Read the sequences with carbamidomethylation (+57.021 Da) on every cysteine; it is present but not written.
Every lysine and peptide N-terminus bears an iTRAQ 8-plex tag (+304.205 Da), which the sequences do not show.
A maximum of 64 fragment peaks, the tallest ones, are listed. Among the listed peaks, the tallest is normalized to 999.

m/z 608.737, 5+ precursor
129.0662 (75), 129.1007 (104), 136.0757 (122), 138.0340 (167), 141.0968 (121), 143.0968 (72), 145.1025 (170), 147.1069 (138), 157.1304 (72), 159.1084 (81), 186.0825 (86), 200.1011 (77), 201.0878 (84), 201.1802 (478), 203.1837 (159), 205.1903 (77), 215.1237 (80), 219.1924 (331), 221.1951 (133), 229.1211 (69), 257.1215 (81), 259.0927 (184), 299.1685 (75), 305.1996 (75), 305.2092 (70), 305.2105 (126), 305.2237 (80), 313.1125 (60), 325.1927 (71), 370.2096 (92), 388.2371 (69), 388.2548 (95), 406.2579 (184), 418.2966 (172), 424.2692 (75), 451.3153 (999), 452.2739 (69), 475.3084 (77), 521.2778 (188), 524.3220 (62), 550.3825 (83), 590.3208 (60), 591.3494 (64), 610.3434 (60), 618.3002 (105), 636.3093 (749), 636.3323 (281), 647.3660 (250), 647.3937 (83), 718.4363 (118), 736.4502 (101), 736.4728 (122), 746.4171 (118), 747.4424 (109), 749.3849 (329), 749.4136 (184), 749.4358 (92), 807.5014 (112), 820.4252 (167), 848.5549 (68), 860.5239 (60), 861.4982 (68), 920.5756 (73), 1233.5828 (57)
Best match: TN[Deamidated]DLAGDGTTTSVVLAQGLIAEGVK
Conf.: good, 90%
Close rivals: none in contention
PTMs: deamidation on N2 | Molecular formula: C117[13C]14H223N33[15N]2O46 | Explained intensity: 40% | Backbone bonds with an ion: 10 of 24 | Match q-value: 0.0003
Peak labels:
451.32 → y1
636.31 → b3
749.38 → b4
521.28 → b2
406.26 → b1
820.43 → b5
305.21 → whole tag
718.44 → y4-H2O
807.50 → y5
618.30 → b3-H2O
736.45 → y4
550.38 → y2
257.12 → AQG internal
299.17 → QGL internal
920.58 → y6
452.27 → y6-NH3++
1233.58 → b10-H2O

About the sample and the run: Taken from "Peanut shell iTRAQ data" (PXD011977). The sample material stems from Arachis hypogaea. Sample conditions: run type: fraction series; material: shell; extract: high-pH reversed-phase peptide fraction; itraq channels: mixed treatment conditions. Proteolysis was carried out with trypsin. Measurements were performed with TripleTOF 5600 as the instrument.